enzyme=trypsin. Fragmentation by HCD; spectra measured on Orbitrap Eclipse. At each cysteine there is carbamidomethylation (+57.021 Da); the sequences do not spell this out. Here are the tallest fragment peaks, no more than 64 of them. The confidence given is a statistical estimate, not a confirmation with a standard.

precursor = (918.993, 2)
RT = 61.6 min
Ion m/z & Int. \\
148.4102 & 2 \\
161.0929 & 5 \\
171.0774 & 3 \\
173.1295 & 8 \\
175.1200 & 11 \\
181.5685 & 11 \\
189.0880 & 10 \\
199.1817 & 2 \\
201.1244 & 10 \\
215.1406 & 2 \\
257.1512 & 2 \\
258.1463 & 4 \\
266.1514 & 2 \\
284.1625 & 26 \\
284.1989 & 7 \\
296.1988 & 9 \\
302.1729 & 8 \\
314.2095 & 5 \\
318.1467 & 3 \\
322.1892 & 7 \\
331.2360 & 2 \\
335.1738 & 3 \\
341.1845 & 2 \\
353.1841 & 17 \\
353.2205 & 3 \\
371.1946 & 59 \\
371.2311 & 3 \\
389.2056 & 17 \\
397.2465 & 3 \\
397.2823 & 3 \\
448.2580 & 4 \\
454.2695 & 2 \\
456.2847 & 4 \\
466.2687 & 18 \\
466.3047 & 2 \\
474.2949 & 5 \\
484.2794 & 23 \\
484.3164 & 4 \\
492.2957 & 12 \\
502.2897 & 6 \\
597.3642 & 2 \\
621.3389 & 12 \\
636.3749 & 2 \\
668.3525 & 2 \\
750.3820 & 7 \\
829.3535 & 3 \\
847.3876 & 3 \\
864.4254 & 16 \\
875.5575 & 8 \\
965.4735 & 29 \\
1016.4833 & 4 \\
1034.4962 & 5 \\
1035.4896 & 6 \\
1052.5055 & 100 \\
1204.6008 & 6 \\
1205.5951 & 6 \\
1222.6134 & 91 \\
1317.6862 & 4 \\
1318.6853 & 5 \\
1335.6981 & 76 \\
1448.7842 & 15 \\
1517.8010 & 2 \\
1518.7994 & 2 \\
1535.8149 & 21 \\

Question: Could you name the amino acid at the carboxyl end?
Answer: Arginine (R)

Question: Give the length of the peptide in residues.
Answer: A total of 15 residues.

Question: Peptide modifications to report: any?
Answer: Yes. Mods: acetylation on K7 and acetylation on K13.

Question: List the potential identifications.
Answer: STISIIK[Acetyl]STNEEK[Acetyl]FR
P(correct): 0.90

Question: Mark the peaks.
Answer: 161.0929 is a2, 171.0774 is b2-H2O, 173.1295 is int. IS-CO, 175.1200 is y1, 189.0880 is b2, 201.1244 is int. IS, 215.1406 is int. TI, 258.1463 is int. K[Acetyl]S, 284.1625 is b3-H2O, 284.1989 is int. IK[Acetyl], 296.1988 is int. ISI-H2O, 302.1729 is b3, 314.2095 is int. ISI, 322.1892 is y2, 353.2205 is int. IK[Acetyl]S-H2O, 371.1946 is b4-H2O, 371.2311 is int. IK[Acetyl]S, 389.2056 is b4, 397.2823 is int. IIK[Acetyl], 474.2949 is a5, 484.2794 is b5-H2O, 484.3164 is int. SIIK[Acetyl], 492.2957 is y3, 502.2897 is b5, 597.3642 is b6-H2O, 621.3389 is y4, 668.3525 is y10++, 750.3820 is y5, 864.4254 is y6, 965.4735 is y7, 1034.4962 is y8-H2O, 1035.4896 is y8-NH3, 1052.5055 is y8, 1204.6008 is y9-H2O, 1205.5951 is y9-NH3, 1222.6134 is y9, 1317.6862 is y10-H2O, 1318.6853 is y10-H2O isotope, 1335.6981 is y10, 1448.7842 is y11, 1517.8010 is y12-H2O, 1518.7994 is y12-NH3, 1535.8149 is y12

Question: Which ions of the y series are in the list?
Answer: y1, y2, y3, y4, y5, y6, y7, y8, y9, y10, y11 and y12.

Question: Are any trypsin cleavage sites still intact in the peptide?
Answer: Zero missed sites.

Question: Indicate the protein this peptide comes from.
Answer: Transposon Ty1-DR6 Gag-Pol polyprotein (TY1B-DR6, P0C2I3), residues 1688 to 1702; number of other genes with the same peptide: 24.